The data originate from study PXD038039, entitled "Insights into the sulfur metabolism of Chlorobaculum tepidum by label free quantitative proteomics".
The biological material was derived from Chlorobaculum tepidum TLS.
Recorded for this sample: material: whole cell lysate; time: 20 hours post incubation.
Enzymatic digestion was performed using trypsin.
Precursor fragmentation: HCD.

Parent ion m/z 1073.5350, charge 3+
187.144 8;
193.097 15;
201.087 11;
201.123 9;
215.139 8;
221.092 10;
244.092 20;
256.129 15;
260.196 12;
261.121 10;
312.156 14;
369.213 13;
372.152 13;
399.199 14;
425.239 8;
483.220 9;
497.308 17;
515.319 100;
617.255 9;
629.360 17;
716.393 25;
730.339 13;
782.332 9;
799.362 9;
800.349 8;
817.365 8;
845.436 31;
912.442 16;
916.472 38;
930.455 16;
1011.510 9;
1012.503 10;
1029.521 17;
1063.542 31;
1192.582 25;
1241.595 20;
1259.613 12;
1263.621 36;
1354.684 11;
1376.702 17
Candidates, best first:
- LGNSETQSIVETIVNEQLAEFAESNPGTLK (99%)
Modified residues: none; Elemental formula: C138H224N36O52; Mass error: -4.9 ppm; Matched intensity: 87%; Cleavages seen: 15 of 29; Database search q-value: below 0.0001; Taxon: Chlorobaculum tepidum
Peak identities: y5 = 515.32, y9 = 916.47, y12 = 1263.62, y10 = 1063.54, y8 = 845.44, y11 = 1192.58, y7 = 716.39, b12-H2O = 1241.60, internal-NE = 244.09, y5-H2O = 497.31, y13 = 1376.70, y6 = 629.36, b10 = 1029.52, b9-H2O = 912.44, b9 = 930.46, internal-PGT = 256.13, internal-PGTL = 369.21, b7 = 730.34, internal-NEQ = 372.15, b12 = 1259.61, y2 = 260.20, b13-H2O = 1354.68, internal-AE = 201.09, b10-NH3 = 1012.50, y4-NH3++ = 201.12, b8-H2O = 799.36, b5-H2O = 483.22, b10-H2O = 1011.51, b8-NH3 = 800.35, internal-TI-CO = 187.14, b8 = 817.37, internal-TI = 215.14